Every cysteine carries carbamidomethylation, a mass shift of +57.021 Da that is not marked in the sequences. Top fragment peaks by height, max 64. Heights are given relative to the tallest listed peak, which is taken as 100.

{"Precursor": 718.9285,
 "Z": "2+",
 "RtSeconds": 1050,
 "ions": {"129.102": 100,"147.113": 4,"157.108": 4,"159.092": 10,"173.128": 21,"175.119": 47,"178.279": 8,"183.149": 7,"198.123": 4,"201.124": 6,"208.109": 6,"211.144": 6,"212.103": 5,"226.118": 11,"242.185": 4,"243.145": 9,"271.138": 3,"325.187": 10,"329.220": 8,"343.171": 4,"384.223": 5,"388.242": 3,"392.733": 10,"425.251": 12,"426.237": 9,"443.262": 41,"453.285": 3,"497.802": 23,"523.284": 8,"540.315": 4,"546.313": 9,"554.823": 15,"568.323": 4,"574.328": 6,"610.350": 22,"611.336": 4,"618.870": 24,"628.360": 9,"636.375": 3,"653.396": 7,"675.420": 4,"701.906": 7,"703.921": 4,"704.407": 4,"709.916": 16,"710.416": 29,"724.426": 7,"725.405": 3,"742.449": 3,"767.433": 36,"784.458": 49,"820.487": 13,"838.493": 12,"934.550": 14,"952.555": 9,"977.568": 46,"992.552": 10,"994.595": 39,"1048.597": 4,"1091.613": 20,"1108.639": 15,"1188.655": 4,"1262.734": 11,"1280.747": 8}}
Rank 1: SLKNPIPLWGRR
Estimated probability: 99%
Mods: none
Chemical formula: C66H109N21O15
Theoretical neutral mass: 1435.8412 Da
Precursor mass error: +0.9 ppm
From protein: Serine/threonine-protein kinase 31 (Stk31, Q99MW1)
Position in protein: 235-246
Neutral mass: 1435.842 Da
What each peak is: y6+ = 784.458; y1+ = 175.119; y8-NH3+ = 977.568; b4+ = 443.262; y8+ = 994.595; y6-NH3+ = 767.433; p-NH3++ = 710.416; y10++ = 618.870; y8++ = 497.802; int. PLWGR = 610.350; a2+ = 173.128; y9-NH3+ = 1091.613; p-H2O++ = 709.916; y9++ = 554.823; y9+ = 1108.639; b4-H2O+ = 425.251; b11+ = 1262.734; y6++ = 392.733; int. NPI = 325.187; immonium W = 159.092; y9-NH3++ = 546.313; b4-NH3+ = 426.237; int. KN = 243.145; b5-NH3+ = 523.284; b3+ = 329.220; int. PI-CO = 183.149; b6+ = 653.396; b2+ = 201.124; int. PI = 211.144; y6-NH3++ = 384.223; int. NP = 212.103; b5+ = 540.315; int. LK = 242.185; y1-H2O+ = 157.108; int. LKNP = 453.285; b6-NH3+ = 636.375; y3+ = 388.242

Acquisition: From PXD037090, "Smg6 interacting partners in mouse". The material is from Mus musculus. Sample conditions: material: chromatoid body from testis; genotype: control (Smg6 floxed, Ngn3-Cre negative); extract: DDX4 immunoprecipitation (chromatoid body isolation). The proteins had been digested by trypsin. The instrument in this experiment was LTQ Orbitrap Elite; ions were fragmented by HCD.